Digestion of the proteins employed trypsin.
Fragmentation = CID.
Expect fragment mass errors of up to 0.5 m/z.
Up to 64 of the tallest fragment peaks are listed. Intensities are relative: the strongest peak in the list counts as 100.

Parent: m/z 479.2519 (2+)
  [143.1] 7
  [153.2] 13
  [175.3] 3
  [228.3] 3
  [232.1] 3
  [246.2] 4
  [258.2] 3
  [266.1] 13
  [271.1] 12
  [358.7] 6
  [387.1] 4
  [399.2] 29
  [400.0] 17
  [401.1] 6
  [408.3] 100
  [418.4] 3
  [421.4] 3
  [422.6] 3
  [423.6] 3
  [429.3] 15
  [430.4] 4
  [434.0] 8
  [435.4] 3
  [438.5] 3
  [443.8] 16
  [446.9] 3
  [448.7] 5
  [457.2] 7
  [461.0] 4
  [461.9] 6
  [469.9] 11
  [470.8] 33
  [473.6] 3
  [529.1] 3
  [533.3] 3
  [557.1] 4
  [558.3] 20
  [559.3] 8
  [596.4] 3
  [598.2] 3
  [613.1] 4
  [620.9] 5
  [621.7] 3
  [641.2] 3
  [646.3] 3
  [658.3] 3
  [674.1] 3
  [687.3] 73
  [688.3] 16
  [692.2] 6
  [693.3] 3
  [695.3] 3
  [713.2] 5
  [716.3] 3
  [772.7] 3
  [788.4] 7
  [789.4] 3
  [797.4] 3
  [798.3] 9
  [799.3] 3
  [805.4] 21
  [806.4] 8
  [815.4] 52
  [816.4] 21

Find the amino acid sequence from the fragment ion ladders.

The precursor's neutral mass is 956.489 Da, given m/z 479.2519 and charge 2+.

Series: y; read from: C-terminus; start: water plus a proton (19.018):
y ion 153.2: +134.2 = a stretch of undetermined residues
y ion 266.1: +112.9 = L/I
y ion 429.3: +163.2 = Y
y ion 558.3: +129.0 = E
y ion 687.3: +129.0 = E
y ion 815.4: +128.1 = K/Q
The gap from the last y ion to the whole peptide (MH+) is 142.1, which corresponds to a mass that would fit A + A

b series | from N-terminus | start H+ (1.007):
b2 143.1: +142.1 = a mass that would fit A + A
b3 271.1: +128.0 = K/Q
b5 529.1: +258.0 = a mass that would fit E + E
b6 692.2: +163.1 = Y
b7 805.4: +113.2 = L/I
Remaining mass between the last b ion and MH+ - H2O: 134.1 = a stretch of undetermined residues

Sequence with mass gaps: {142.1}(K/Q)EEYL{134.2}. Mass does not tell L from I, so L stands for either.

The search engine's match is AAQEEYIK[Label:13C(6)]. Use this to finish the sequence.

Gap 142.1 -> AA (142.074)
Gap 134.2 -> K[Label:13C(6)] (134.115)
Total: 956.491 Da calculated, 956.489 Da from the precursor.

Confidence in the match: firm
Assignments:
143.1 → b2
153.2 → y1
266.1 → y2
271.1 → b3
399.2 → y6-H2O²⁺
408.3 → y6²⁺
429.3 → y3
430.4 → y3 M+1
443.8 → y7²⁺
529.1 → b5
558.3 → y4
559.3 → y4 M+1
687.3 → y5
688.3 → y5 M+1
692.2 → b6
693.3 → b6 M+1
788.4 → b7-NH3
789.4 → b7-NH3 M+1
797.4 → y6-H2O
798.3 → y6-NH3
799.3 → y6-NH3 M+1
805.4 → b7
806.4 → b7 M+1
815.4 → y6
816.4 → y6 M+1